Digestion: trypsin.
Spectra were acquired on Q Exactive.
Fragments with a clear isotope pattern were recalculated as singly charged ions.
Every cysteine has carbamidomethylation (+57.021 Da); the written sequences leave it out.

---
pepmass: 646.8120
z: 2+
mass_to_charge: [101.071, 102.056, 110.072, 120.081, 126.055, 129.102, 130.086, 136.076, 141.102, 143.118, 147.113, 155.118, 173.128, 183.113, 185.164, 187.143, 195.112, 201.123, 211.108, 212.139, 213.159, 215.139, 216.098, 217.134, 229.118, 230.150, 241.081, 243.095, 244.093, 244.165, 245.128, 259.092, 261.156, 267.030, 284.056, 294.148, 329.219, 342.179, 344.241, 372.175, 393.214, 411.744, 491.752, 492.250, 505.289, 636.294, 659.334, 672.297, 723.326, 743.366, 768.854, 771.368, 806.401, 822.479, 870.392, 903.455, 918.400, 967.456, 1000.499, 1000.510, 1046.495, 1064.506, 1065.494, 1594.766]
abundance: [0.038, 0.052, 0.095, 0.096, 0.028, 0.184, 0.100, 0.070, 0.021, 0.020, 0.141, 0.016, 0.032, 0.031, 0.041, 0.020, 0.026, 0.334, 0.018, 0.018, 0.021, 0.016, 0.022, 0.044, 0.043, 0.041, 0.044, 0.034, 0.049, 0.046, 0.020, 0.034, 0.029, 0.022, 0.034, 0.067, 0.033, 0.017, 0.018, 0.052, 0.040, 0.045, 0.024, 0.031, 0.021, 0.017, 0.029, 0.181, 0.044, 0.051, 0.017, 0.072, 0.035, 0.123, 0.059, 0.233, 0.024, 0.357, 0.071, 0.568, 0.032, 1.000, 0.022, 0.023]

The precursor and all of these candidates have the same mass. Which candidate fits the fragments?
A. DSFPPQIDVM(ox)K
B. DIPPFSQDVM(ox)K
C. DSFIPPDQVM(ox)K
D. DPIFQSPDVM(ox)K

B. Matched b and y ions by option: 4 for A, 9 for B, 4 for C and 4 for D.

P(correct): 99%
Peak annotations: 101.07: imm(Q); 120.08: imm(F); 129.10: y1-18; 130.09: y1-17; 147.11: y1; 195.11: PP internal; 201.12: a2; 211.11: b2-18; 216.10: SQ internal; 217.13: PF-28 internal; 229.12: b2; 230.15: y2-64; 244.09: QD internal; 245.13: PF internal; 294.15: y2; 329.22: y3-64; 342.18: PPF internal; 393.21: y3; 636.29: y5; 659.33: y6-64; 672.30: PPFSQD internal; 723.33: y6; 806.40: y7-64; 870.39: y7; 903.46: y8-64; 967.46: y8; 1000.51: y9-64; 1046.50: y9-18; 1064.51: y9